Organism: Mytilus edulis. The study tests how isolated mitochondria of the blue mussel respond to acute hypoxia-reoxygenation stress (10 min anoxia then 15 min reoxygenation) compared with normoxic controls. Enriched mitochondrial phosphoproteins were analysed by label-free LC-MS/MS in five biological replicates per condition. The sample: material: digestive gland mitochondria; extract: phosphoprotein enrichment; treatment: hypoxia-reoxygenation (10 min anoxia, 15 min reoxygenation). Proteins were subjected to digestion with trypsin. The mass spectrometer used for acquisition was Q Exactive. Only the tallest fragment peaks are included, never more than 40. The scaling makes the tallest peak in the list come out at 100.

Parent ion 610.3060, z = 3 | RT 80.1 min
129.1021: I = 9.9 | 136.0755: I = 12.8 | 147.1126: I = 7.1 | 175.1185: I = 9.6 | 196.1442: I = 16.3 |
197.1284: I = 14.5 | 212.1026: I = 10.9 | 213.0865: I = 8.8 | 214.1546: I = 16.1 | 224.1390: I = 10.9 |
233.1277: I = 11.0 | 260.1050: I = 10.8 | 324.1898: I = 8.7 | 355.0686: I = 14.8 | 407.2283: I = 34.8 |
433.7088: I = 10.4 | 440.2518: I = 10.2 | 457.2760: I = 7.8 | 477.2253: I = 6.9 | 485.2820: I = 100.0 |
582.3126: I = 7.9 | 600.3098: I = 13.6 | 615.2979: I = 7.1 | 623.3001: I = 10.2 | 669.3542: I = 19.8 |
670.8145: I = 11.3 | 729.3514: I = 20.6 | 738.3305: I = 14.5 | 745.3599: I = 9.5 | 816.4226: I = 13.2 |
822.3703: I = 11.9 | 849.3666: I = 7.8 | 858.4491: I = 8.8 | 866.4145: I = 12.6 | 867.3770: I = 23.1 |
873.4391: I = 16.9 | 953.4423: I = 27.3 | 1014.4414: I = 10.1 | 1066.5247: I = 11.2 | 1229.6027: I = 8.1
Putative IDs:
1) QLVMQYLSHEDPNVR, probability 99%
PTMs: none
Molecular formula: C79H125N23O25S
Matched intensity: 52%
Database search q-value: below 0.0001
Species: Mytilus edulis
Residues whose order the peaks leave open: Q1-Y6, P12-V14
Peak annotations: 136.0755 immonium Y, 175.1185 y1, 212.1026 internal PN, 213.0865 internal DP, 214.1546 a2, 224.1390 b2-H2O, 260.1050 internal MQ, 324.1898 b3-NH3, 433.7088 y7^2, 477.2253 y8^2, 485.2820 y4, 615.2979 b10^2, 670.8145 y11-NH3^2, 729.3514 y6, 858.4491 b7-H2O, 866.4145 y7, 953.4423 y8, 1066.5247 y9, 1229.6027 b10